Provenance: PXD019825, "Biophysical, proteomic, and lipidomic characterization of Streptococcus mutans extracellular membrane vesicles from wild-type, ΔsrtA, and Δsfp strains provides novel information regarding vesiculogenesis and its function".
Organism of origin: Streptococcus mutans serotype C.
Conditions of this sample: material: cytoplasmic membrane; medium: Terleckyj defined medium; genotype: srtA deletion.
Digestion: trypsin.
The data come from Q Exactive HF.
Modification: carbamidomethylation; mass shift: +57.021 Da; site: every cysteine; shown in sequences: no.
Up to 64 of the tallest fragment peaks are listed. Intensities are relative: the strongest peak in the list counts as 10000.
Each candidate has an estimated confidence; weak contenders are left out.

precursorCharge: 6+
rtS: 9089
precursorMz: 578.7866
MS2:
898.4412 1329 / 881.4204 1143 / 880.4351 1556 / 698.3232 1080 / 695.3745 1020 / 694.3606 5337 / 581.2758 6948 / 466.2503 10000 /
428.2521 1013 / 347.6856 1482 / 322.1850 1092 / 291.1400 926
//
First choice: ALHDNFSIKEGLMTTIHAYTGDQMVLDGPHR
Assignment confidence: 0.60
Assigned peaks: 466.2503: y4, 581.2758: y5, 694.3606: y6, 880.4351: b8-18, 347.6856: y6^2, 898.4412: b8, 881.4204: b8-17, 322.1850: b3, 698.3232: b6, 428.2521: int IKEG, 291.1400: y5^2